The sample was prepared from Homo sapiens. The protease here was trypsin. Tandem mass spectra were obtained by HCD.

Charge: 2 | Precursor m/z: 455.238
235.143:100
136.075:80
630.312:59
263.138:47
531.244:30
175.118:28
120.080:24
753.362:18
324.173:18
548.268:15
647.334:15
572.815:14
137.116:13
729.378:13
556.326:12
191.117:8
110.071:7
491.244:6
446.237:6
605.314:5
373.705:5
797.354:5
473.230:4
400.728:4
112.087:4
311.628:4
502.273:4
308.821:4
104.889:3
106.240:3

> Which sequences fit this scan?
YVVGC[Carbamidomethyl]RR
Estimated probability: 99%

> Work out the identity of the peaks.
- y1+, 175.12
- y3+, 491.24
- y4+, 548.27
- y5+, 647.33
- y5++, 324.17
- y6++, 373.71
- b2+, 263.14
- y4-NH3+, 531.24
- y5-NH3+, 630.31
- y6-NH3+, 729.38
- a2+, 235.14
- precursor-H2O++, 446.24
- imm. R-NH3, 112.09
- imm. Y, 136.08

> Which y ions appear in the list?
y1, y3, y4, y5 and y6.

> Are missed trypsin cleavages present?
1; cleavage was missed after R6.

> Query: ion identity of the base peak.
m/z 235.143 is a2+: the first 2 residues (YV), charge 1+, minus CO.

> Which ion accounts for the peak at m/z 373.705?
At m/z 373.705 the ion is y6++, which denotes the last 6 residues (VVGCRR), charge 2+.